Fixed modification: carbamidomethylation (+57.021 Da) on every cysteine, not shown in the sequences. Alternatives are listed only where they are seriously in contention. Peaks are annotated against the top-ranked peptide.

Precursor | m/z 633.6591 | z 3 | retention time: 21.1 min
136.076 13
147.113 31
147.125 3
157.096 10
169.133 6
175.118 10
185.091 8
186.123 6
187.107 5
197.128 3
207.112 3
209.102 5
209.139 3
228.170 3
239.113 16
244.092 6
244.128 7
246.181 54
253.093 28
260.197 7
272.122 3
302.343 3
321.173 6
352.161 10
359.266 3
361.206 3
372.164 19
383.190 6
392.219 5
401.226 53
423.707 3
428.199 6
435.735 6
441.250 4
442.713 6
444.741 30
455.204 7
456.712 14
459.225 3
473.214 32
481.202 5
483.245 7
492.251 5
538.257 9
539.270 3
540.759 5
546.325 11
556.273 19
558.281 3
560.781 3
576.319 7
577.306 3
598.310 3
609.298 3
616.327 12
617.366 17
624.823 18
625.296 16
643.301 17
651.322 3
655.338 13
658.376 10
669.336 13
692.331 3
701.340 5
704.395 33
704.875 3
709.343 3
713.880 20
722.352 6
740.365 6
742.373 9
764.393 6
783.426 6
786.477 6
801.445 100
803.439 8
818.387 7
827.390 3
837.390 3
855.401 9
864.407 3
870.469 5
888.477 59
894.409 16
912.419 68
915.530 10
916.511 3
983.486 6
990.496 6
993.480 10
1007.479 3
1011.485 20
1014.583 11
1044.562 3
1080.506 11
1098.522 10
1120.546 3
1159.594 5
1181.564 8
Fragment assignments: 147.113 (y1) | 246.181 (y2) | 361.206 (y3) | 546.325 (y5) | 617.366 (y6) | 704.395 (y7) | 801.445 (y8) | 401.226 (y8^2) | 888.477 (y9) | 444.741 (y9^2) | 1044.562 (y11) | 1159.594 (y12) | 713.880 (y15^2) | 764.393 (y16^2) | 372.164 (b3) | 473.214 (b4) | 669.336 (b6) | 740.365 (b7) | 855.401 (b8) | 428.199 (b8^2) | 912.419 (b9) | 456.712 (b9^2) | 1011.485 (b10) | 1098.522 (b11) | 827.390 (b17^2) | 228.170 (y2-H2O) | 783.426 (y8-H2O) | 392.219 (y8-H2O^2) | 870.469 (y9-H2O) | 435.735 (y9-H2O^2) | 704.875 (y15-H2O^2) | 455.204 (b4-H2O) | 651.322 (b6-H2O) | 722.352 (b7-H2O) | 837.390 (b8-H2O) | 894.409 (b9-H2O) | 993.480 (b10-H2O) | 1080.506 (b11-H2O) | 540.759 (b11-H2O^2) | 818.387 (b17-H2O^2) | 207.112 (a2) | 983.486 (a10) | 157.096 (int. GV) | 169.133 (int. PV-CO) | 185.091 (int. SP) | 186.123 (int. GK) | 187.107 (int. VS) | 197.128 (int. PV) | 209.102 (int. AH) | 239.113 (int. HT) | 244.092 (int. ADG) | 244.128 (int. KD) | 272.122 (int. DGV) | 383.190 (int. PVAD) | 556.273 (int. PSAGKD) | 136.076 (immonium Y)
What it could be:
1. YAHTPVADGVSPSAGKDVK: high
PTMs: none
Molecular formula: C83H131N23O28
Calculated mass: 1897.9534 Da
Mass error: +1.1 ppm
Observed mass: 1897.955 Da
Residues the ladder does not order: Y1-H3, P5-V6, G15-K16

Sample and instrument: The proteins were cleaved with trypsin.